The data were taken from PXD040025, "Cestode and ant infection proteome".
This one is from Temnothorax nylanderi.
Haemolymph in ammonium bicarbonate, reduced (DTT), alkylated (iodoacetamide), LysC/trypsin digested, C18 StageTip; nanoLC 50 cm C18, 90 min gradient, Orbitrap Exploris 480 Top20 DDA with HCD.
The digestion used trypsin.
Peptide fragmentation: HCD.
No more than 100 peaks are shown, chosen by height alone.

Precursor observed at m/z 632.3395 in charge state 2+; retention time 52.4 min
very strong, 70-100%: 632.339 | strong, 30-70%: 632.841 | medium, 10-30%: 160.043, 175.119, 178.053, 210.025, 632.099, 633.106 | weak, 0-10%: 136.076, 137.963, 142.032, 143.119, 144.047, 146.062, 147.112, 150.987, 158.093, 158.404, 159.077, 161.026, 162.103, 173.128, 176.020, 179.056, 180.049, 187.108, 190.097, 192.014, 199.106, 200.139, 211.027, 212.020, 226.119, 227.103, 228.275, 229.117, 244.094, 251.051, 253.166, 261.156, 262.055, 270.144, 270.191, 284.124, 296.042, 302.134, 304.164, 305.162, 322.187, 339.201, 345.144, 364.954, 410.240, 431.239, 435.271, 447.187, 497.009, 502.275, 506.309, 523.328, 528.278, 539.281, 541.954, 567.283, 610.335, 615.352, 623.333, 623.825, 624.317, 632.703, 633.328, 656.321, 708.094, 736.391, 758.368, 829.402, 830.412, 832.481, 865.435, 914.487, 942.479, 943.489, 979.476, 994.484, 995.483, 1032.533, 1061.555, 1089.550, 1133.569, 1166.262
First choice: LREETEALFR (confidence 99%)
Mods: none
Chemical formula: C55H90N16O18
Theoretical neutral mass: 1262.6619 Da
Mass error: +2.0 ppm
Explained intensity: 52%
Bond coverage: 7 of 9
Observed mass: 1262.664 Da
Peak assignments:
y1-NH3 158.093
y1 175.119
b2-NH3 253.166
b2 270.191
int. TEA-H2O 284.124
int. TEA 302.134
y2-NH3 305.162
y2 322.187
y3 435.271
y4 506.309
b4 528.278
y9-NH3^2 567.283
precursor-H2O^2 623.333
precursor-NH3^2 623.825
precursor^2 632.339
precursor^2 M+1 632.841
y6 736.391
b6 758.368
b7 829.402
b7 M+1 830.412
y7 865.435
a8 914.487
b8 942.479
b8 M+1 943.489
y8 994.484
y8 M+1 995.483
a9 1061.555
b9 1089.550
y9-NH3 1133.569